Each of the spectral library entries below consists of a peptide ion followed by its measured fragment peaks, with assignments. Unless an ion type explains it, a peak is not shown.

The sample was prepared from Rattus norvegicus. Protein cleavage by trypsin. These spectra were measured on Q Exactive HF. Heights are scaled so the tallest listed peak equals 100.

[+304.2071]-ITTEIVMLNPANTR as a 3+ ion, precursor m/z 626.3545
(175.119) 5 <y1>
(228.134) 2 <int(LN)>
(276.167) 2 <y2>
(283.140) 3 <int(NPA)>
(305.214) 3 <tag ion>
(373.183) 2 <y3-NH3>
(390.210) 2 <y3>
(390.303) 3 <a1>
(418.299) 12 <b1>
(461.246) 3 <y4>
(519.346) 6 <b2>
(541.273) 7 <y5-NH3>
(558.299) 50 <y5>
(602.384) 10 <b3-H2O>
(620.394) 9 <b3>
(655.316) 5 <y6-NH3>
(672.343) 41 <y6>
(721.442) 6 <a4>
(731.426) 12 <b4-H2O>
(749.437) 100 <b4>
(785.427) 32 <y7>
(834.526) 5 <a5>
(862.520) 67 <b5>
(899.439) 2 <y8-NH3>
(916.467) 33 <y8>
(961.589) 27 <b6>
(1015.536) 15 <y9>
(1092.631) 5 <b7>
(1128.621) 2 <y10>
Confidence: high

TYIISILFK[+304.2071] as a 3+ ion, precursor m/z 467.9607
(120.081) 100 <imm(F)>
(136.076) 16 <imm(Y)>
(173.128) 3 <int(IS-CO)>
(199.181) 7 <int(II-CO)>
(201.123) 5 <int(IS)>
(227.175) 5 <int(II)>
(237.123) 30 <a2>
(249.160) 3 <int(YI-CO)>
(265.119) 40 <b2>
(277.155) 5 <int(YI)>
(296.197) 14 <int(IIS-H2O)>
(305.214) 13 <tag ion>
(314.208) 7 <int(IIS)>
(378.203) 21 <b3>
(451.320) 100 <y1>
(491.286) 4 <b4>
(560.308) 5 <b5-H2O>
(598.388) 36 <y2>
(711.473) 4 <y3>
Confidence: high

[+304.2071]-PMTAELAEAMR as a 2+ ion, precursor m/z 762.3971
(158.092) 2 <y1-NH3>
(175.119) 11 <y1>
(289.133) 2 <y2-NH3>
(305.214) 11 <tag ion>
(377.196) 8 <y3>
(533.306) 4 <b2>
(634.355) 3 <b3>
(690.360) 10 <y6>
(705.391) 3 <b4>
(819.403) 2 <y7>
(834.434) 14 <b5>
(890.439) 5 <y8>
(947.521) 8 <b6>
(991.486) 8 <y9>
(1018.556) 4 <b7>
(1122.529) 4 <y10>
(1147.598) 4 <b8>
(1218.635) 2 <b9>
(1523.785) 100 <prec>
Confidence: high